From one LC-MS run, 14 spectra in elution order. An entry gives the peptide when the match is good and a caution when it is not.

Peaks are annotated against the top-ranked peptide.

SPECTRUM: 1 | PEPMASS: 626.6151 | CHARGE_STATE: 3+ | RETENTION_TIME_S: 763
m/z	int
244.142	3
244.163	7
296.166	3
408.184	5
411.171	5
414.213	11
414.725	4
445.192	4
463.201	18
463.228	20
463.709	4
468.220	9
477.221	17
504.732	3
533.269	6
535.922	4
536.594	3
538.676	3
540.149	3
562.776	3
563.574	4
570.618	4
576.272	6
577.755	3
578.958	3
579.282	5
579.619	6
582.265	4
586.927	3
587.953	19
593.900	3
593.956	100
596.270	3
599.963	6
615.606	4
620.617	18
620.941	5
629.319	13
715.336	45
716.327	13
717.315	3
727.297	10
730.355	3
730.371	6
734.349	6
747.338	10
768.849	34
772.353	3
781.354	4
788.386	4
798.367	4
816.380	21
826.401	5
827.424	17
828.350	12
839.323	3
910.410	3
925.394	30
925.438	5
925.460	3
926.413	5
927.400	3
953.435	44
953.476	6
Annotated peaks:
244.163: y2 +PK
727.297: y7
828.350: y8 +T
925.394: y9 +P
463.201: y9 2+
715.336: b7
816.380: b8 +T
953.435: b9 +H
477.221: b9 2+
576.272: b11 2+ +PT
734.349: b15 2+
629.319: y7-H3PO4
730.371: y8-H3PO4
827.424: y9-H3PO4
414.213: y9-H3PO4 2+
533.269: y11-H3PO4 2+
798.367: b8-H2O
468.220: b9-H2O 2+
768.849: b16-H3PO4 2+
788.386: a8
925.438: a9
593.956: prec-H3PO4 3+
620.617: prec-H2O 3+
620.941: prec-NH3 3+
Plausible peptides:
  TAVGRN(+0.98)DTHPTTGSAS(+79.97)PK 85%
  another sequence or form 15%
Mass error: -4.3 ppm

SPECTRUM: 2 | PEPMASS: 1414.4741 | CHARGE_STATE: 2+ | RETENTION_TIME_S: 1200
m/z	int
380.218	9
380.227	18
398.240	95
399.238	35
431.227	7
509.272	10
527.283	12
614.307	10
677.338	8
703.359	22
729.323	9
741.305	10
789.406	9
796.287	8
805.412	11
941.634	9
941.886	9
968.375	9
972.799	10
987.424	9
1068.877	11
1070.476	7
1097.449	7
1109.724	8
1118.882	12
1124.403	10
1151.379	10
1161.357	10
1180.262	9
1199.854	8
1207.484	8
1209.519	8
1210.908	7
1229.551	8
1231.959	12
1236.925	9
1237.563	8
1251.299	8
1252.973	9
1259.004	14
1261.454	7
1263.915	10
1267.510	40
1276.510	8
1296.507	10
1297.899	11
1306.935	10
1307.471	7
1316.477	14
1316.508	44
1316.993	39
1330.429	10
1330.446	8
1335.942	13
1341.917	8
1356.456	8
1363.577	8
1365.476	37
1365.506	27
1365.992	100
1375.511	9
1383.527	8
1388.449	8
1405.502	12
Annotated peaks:
398.240: y4
527.283: y5 +E
614.307: y6 +S
987.424: y9 +EED
1199.854: y19 2+
380.227: y4-H2O
509.272: y5-H2O
1356.456: y22-NH3 2+
1207.484: b10-H2O
1263.915: b21-H3PO4 2+
1365.476: prec-H3PO4 2+
1405.502: prec-H2O 2+
Plausible peptides:
  VSKDDRS(+79.97)DIES(+79.97)S(+79.97)S(+79.97)DEEDSEPPGK 15%
  VS(+79.97)KDDRS(+79.97)DIESS(+79.97)S(+79.97)DEEDSEPPGK 15%
  VS(+79.97)KDDRS(+79.97)DIES(+79.97)SS(+79.97)DEEDSEPPGK 15%
  VS(+79.97)KDDRS(+79.97)DIES(+79.97)S(+79.97)SDEEDSEPPGK 15%
  another sequence or form 40%
These differ only in where the modification sits.

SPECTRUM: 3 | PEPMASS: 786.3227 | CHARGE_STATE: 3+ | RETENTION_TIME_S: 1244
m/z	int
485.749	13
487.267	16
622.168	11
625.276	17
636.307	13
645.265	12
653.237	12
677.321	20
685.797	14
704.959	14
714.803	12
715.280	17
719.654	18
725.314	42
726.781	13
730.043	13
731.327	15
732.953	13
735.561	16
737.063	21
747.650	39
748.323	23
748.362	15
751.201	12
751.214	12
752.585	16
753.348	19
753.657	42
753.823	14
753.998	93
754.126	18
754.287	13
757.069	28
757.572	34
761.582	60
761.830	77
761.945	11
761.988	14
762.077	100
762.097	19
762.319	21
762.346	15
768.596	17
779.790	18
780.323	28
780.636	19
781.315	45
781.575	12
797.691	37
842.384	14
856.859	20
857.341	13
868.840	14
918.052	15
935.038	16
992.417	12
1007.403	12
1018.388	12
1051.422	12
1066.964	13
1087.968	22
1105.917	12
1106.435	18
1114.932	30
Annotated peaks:
748.323: y10
1114.932: y31 2+
1105.917: y31-H2O 2+
1106.435: y31-NH3 2+
753.657: prec-H3PO4 3+
780.323: prec-H2O 3+
780.636: prec-NH3 3+
753.998: prec-H3PO4 3+ M+1
Plausible peptides:
  KKGDGGGAGGGGGGGGSGGGGS(+79.97)GGGGGGGSSR 25%
  KEEEEPMDTSSVT(+79.97)HTEHYK 10%
  another sequence or form 65%

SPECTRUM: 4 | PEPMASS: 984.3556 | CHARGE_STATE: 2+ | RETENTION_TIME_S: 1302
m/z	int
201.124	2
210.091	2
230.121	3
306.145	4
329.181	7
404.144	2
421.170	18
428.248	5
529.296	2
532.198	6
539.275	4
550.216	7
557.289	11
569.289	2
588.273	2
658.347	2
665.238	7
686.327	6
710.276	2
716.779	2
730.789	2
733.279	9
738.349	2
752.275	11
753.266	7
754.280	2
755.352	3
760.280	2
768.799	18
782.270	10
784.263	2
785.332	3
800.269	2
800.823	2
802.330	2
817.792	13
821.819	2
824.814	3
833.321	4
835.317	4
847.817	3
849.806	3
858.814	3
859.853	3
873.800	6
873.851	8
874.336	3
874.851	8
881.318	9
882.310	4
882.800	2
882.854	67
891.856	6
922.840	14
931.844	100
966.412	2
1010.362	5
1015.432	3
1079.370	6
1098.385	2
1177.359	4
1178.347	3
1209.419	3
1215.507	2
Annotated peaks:
428.248: b4
557.289: b5 +E
686.327: b6 +E
539.275: b5-H2O
755.352: b7-H3PO4
835.317: b7-H2O
1215.507: b11-H3PO4
201.124: a2
529.296: a5
Plausible peptides:
  VEAKEES(+79.97)EESDEDMGFG 50%
  VEAKEESEES(+79.97)DEDMGFG 35%
  another sequence or form 15%
These differ only in where the modification sits.

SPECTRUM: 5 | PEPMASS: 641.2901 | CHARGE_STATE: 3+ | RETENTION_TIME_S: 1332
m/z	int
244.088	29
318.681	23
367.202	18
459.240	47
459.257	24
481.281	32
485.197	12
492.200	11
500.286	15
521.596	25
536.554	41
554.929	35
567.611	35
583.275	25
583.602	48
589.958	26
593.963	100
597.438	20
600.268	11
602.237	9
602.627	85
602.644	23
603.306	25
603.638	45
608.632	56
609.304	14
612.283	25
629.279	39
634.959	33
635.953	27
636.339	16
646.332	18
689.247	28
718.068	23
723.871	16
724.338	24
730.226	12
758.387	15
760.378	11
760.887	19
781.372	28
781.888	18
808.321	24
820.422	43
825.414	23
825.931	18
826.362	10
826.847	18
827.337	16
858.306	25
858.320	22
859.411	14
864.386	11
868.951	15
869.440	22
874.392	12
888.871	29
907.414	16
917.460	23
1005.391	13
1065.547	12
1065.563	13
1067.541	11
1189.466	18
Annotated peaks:
636.339: y6
318.681: y6 2+
367.202: y7 2+ +P
820.422: y8 +S
917.460: y9 +P
459.240: y9 2+
874.392: y16 2+
612.283: y17 3+ +S
730.226: b7
858.320: b8 +K
1005.391: b9 +F
1189.466: b11 +PS
481.281: y5-H2O
781.888: y15-H3PO4 2+
825.414: y16-H3PO4 2+
244.088: b3-H2O
907.414: b9-H3PO4
608.632: prec-H3PO4 3+
Plausible peptides:
  SSSTS(+79.97)AEKFPSPHPSPAK 35%
  SSST(+79.97)SAEKFPSPHPSPAK 15%
  SSS(+79.97)TSAEKFPSPHPSPAK 10%
  another sequence or form 40%
These differ only in where the modification sits.

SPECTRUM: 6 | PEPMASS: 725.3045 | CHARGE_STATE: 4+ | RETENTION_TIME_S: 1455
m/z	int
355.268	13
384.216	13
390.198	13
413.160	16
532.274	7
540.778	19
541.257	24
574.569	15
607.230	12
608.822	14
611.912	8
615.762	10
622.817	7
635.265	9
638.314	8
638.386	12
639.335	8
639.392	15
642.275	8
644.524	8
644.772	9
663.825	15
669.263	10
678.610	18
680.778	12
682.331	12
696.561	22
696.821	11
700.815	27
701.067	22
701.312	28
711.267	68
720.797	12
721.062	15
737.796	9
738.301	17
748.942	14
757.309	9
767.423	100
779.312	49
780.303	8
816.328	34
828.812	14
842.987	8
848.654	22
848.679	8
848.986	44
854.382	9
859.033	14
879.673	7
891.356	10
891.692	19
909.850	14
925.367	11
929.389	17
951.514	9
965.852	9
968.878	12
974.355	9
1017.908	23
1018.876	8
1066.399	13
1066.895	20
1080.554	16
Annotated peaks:
390.198: y3 +KQD
642.275: y5 +HN(+0.98)
757.309: y6 +D
909.850: y14 2+
974.355: y15 2+ +E
1066.399: y17 2+ +PS
711.267: y17 3+
848.654: y21 3+
891.356: y22 3+ +K
355.268: b3 +LLK
638.386: b6 +PGE
767.423: b7 +E
384.216: b7 2+
951.514: b9 +PS
1080.554: b10 +E
540.778: b10 2+
779.312: y13-H3PO4 2+
925.367: y15-H3PO4 2+
965.852: y15-NH3 2+
968.878: y16-H3PO4 2+
532.274: b10-NH3 2+
663.825: b12-H2O 2+
700.815: prec-H3PO4 4+
720.797: prec-H2O 4+
721.062: prec-NH3 4+
701.067: prec-H3PO4 4+ M+1
701.312: prec-H3PO4 4+ M+2
848.986: y21 3+ M+1
891.692: y22 3+ M+1
1066.895: y17 2+ M+1
Plausible peptides:
  LLKPGEEPSEYTDEEDT(+79.97)KDHN(+0.98)KQD 50%
  another sequence or form 50%

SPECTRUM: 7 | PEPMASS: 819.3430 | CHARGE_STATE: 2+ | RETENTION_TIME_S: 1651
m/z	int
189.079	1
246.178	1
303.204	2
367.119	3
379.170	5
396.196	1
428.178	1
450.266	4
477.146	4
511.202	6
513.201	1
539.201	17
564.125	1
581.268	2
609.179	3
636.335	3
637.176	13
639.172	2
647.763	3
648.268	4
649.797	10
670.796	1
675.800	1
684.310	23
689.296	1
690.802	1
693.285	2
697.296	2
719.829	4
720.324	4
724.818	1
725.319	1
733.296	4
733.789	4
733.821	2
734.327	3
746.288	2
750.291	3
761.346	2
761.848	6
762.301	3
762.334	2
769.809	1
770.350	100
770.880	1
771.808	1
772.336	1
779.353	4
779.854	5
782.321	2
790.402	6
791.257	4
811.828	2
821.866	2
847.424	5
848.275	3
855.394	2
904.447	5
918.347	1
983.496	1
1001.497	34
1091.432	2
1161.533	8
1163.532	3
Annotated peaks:
246.178: y2 +VK
303.204: y3 +G
450.266: y4 +F
636.335: y6 +GE
790.402: y8 +PG
847.424: y9 +G
904.447: y10 +G
1001.497: y11 +P
1161.533: y12 +C(+57.02)
581.268: y12 2+
649.797: y13 2+ +H
733.296: y14 2+ +S(+79.97)
477.146: b4
637.176: b5 +C(+57.02)
791.257: b7 +PG
848.275: b8 +G
746.288: b15 2+
983.496: y11-H2O
684.310: y14-H3PO4 2+
719.829: y15-H3PO4 2+
379.170: b4-H3PO4
539.201: b5-H3PO4
693.285: b7-H3PO4
750.291: b8-H3PO4
647.763: b14-H3PO4 2+
697.296: b15-H3PO4 2+
609.179: a5
770.350: prec-H3PO4 2+
648.268: b14-H3PO4 2+ M+1
Plausible peptides:
  TAS(+79.97)HC(+57.02)PGGPGGEFGVK 99%
Mass error: +0.6 ppm

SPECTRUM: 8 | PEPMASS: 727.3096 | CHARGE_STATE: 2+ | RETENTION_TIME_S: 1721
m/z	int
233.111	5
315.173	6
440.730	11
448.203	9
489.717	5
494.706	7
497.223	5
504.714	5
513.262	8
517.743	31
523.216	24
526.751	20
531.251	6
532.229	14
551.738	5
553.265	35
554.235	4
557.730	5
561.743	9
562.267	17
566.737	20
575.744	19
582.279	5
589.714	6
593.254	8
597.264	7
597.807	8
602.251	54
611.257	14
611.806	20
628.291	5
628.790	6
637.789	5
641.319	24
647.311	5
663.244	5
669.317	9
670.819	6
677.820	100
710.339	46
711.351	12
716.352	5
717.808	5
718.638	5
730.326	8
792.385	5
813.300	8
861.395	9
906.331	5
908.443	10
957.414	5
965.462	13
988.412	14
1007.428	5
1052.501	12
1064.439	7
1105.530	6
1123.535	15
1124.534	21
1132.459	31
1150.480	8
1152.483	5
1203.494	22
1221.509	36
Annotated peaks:
233.111: y2 +VD
448.203: y5 +GSA
813.300: y8 +S(+79.97)PT
641.319: b8
1150.480: b13
1221.509: b14 +A
531.251: y6-H2O
628.291: y7-H2O
710.339: b9-H3PO4
908.443: b11-H3PO4
988.412: b11-H2O
965.462: b12-H3PO4
1052.501: b13-H3PO4
1132.459: b13-H2O
1123.535: b14-H3PO4
1203.494: b14-H2O
513.262: PTGSAV internal
Plausible peptides:
  LPSGSGAAS(+79.97)PTGSAVD 90%
Mass error: -6.0 ppm

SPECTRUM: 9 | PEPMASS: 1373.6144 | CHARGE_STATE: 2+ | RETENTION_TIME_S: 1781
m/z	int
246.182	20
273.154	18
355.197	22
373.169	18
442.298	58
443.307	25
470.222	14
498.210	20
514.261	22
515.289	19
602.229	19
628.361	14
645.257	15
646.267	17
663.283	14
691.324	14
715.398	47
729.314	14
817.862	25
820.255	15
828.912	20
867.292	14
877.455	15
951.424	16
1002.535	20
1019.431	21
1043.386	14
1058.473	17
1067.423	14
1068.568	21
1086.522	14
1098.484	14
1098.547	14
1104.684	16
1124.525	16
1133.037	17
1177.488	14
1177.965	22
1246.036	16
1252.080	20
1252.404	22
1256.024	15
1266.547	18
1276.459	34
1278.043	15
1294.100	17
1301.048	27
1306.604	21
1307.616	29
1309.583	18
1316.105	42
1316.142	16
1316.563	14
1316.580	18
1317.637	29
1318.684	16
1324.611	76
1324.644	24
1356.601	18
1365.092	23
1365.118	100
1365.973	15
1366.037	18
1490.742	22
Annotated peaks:
246.182: y2 +VK
442.298: y4 +PV
628.361: y6 +AD
715.398: y7 +S
1002.535: y10 +STV
645.257: b5
498.210: b4-H2O
Plausible peptides:
  EKEEETKTS(+79.97)NGDLSDSTVSADPVVK at M+1 20%
  EKEEETKTSNGDLS(+79.97)DSTVSADPVVK at M+1 15%
  EKEEETKT(+79.97)SNGDLSDSTVSADPVVK at M+1 10%
  EKEEET(+79.97)KTSNGDLSDSTVSADPVVK at M+1 5%
  another sequence or form 50%
These differ only in where the modification sits.

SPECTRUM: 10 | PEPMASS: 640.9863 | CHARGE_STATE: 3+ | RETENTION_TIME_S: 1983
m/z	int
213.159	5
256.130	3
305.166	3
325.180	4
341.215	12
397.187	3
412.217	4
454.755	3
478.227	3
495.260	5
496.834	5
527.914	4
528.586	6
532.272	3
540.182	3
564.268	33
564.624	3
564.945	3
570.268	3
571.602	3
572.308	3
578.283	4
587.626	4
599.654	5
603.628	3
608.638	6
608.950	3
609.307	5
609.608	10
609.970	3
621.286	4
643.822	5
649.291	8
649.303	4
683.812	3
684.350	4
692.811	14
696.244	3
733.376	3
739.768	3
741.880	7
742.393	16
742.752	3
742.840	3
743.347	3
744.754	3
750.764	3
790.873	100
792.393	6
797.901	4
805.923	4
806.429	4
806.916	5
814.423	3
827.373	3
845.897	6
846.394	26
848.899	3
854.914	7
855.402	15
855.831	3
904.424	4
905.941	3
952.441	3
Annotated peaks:
649.303: y12 2+
692.811: y13 2+ +S
790.873: y15 2+ +PV
854.914: y16 2+ +Q
570.268: y16 3+
904.424: y17 2+ +V
213.159: b2 +IV
341.215: b3 +Q
643.822: y13-H3PO4 2+
683.812: y13-H2O 2+
741.880: y15-H3PO4 2+
805.923: y16-H3PO4 2+
845.897: y16-H2O 2+
846.394: y16-NH3 2+
412.217: QPVS internal
806.429: y16-H3PO4 2+ M+1
Plausible peptides:
  IVQPVSGAVYDRPGAS(+79.97)PK 65%
  another sequence or form 35%

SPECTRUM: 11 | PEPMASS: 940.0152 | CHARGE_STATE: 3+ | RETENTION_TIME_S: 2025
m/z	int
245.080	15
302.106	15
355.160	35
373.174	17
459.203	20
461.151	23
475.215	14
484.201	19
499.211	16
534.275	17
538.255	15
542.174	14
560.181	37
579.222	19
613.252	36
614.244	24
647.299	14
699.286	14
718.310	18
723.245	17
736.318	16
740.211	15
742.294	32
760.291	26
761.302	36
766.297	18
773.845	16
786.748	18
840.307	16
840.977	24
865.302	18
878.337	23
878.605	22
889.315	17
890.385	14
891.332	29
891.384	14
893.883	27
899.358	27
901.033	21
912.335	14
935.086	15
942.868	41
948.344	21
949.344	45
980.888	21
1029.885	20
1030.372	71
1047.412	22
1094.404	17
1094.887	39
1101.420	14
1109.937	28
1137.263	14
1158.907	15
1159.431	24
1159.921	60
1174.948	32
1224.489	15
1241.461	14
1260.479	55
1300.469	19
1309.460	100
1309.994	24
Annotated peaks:
840.307: y14 2+
948.344: y16 2+ +DT
1029.885: y17 2+ +Y
1094.404: y18 2+ +E
1158.907: y19 2+ +E
1309.460: y22 2+ +GDE
373.174: b4
760.291: b7 +EEE
1224.489: y11-H3PO4
899.358: y16-H3PO4 2+
980.888: y17-H3PO4 2+
1109.937: y19-H3PO4 2+
1260.479: y22-H3PO4 2+
1300.469: y22-H2O 2+
355.160: b4-H2O
484.201: b5-H2O
613.252: b6-H2O
742.294: b7-H2O
461.151: DTDE internal
Plausible peptides:
  SIGDEEEYDTDEIDSSSMS(+79.97)DDDRK 25%
  SIGDEEEYDTDEIDS(+79.97)SSMSDDDRK 25%
  SIGDEEEYDTDEIDSSS(+79.97)MSDDDRK 20%
  SIGDEEEYDTDEIDSS(+79.97)SMSDDDRK 20%
These differ only in where the modification sits.

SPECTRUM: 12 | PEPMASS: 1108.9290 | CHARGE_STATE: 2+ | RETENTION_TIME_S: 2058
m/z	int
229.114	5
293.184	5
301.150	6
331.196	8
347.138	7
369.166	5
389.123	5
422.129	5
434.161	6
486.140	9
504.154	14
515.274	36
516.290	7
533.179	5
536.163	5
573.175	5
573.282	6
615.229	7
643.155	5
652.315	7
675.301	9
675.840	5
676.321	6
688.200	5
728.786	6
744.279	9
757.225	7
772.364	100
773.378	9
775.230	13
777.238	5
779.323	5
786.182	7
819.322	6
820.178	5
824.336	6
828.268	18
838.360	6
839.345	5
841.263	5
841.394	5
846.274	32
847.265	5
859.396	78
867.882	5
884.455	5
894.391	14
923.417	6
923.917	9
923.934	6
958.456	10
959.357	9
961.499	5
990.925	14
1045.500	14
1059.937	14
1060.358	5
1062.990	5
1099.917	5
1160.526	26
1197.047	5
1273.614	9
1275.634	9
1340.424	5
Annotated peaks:
331.196: y3 +SPK
515.274: y5 +PS
675.301: y6 +C(+57.02)
772.364: y7 +P
859.396: y8 +S
958.456: y9 +V
1045.500: y10 +S
1160.526: y11 +D
1273.614: y12 +L
389.123: b4
504.154: b5 +D
786.182: b7 +S(+79.97)D
841.394: y8-H2O
894.391: y18-H3PO4 2+
486.140: b5-H2O
573.175: b6-H3PO4
688.200: b7-H3PO4
775.230: b8-H3PO4
846.274: b9-H3PO4
959.357: b10-H3PO4
1059.937: prec-H3PO4 2+
1099.917: prec-H2O 2+
Plausible peptides:
  SDEGDS(+79.97)DSALDSVSPC(+57.02)PSSPK 70%
  SDEGDSDS(+79.97)ALDSVSPC(+57.02)PSSPK 25%
These differ only in where the modification sits.

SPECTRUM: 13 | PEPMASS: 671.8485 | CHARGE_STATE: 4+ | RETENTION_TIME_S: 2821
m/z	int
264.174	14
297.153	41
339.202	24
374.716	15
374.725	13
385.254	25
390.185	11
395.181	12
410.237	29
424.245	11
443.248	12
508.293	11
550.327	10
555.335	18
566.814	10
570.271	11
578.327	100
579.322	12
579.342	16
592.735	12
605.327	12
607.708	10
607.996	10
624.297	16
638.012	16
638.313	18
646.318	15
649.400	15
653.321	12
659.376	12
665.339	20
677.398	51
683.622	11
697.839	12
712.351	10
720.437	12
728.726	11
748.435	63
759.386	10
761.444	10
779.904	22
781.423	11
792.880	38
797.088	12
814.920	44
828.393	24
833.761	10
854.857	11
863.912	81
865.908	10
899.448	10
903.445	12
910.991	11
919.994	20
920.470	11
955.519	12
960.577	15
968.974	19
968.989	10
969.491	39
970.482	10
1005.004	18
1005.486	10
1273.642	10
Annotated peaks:
385.254: y3 +PLR
1273.642: y11
792.880: y14 2+ +SSH
828.393: y15 2+ +A
863.912: y16 2+ +A
920.470: y17 2+ +I
968.989: y18 2+ +P
646.318: y18 3+
297.153: b3 +PAQ
410.237: b4 +L
578.327: b6 +PA
677.398: b7 +V
748.435: b8 +A
555.335: y5-H3PO4
919.994: y18-H3PO4 2+
955.519: y19-H3PO4 2+
659.376: b7-H2O
814.920: b17-NH3 2+
649.400: a7
720.437: a8
339.202: QLP internal
Plausible peptides:
  PAQLPAVAPIAASSHPHSSVITS(+79.97)PLR 50%
  PAQLPAVAPIAASSHPHSS(+79.97)VITSPLR 15%
  PAQLPAVAPIAASSHPHSSVIT(+79.97)SPLR 10%
  PAQLPAVAPIAASSHPHS(+79.97)SVITSPLR 10%
  another sequence or form 15%
These differ only in where the modification sits.

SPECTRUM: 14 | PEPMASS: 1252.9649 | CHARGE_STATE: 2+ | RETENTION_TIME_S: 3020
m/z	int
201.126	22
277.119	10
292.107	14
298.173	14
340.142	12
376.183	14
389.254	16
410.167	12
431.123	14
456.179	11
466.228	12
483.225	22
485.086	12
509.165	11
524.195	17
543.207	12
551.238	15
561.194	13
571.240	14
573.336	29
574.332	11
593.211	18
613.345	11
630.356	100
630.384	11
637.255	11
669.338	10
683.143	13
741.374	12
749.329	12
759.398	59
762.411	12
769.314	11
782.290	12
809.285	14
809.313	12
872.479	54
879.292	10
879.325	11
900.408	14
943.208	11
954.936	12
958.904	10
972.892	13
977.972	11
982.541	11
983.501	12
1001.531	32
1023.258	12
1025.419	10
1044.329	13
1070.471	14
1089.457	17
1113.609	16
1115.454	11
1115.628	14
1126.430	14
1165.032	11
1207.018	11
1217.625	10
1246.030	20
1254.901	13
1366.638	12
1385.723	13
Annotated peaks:
389.254: y3 +TLR
573.336: y5 +PS
630.356: y6 +G
759.398: y7 +E
872.479: y8 +L
1113.609: y10 +LQ
1023.258: b8
982.541: y9-H2O
983.501: y9-NH3
1025.419: y18-H3PO4 2+
Plausible peptides:
  ELDDS(+79.97)S(+79.97)SESS(+79.97)DLQLEGPSTLR 15%
  ELDDS(+79.97)S(+79.97)SES(+79.97)SDLQLEGPSTLR 10%
  ELDDS(+79.97)SS(+79.97)ESS(+79.97)DLQLEGPSTLR 10%
  ELDDSS(+79.97)S(+79.97)ESS(+79.97)DLQLEGPSTLR 10%
  another sequence or form 55%
These differ only in where the modification sits.

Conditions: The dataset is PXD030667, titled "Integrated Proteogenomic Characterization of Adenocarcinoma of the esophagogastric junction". Sampled organism(s): Homo sapiens. enzyme=trypsin. The instrument in this experiment was autoflex.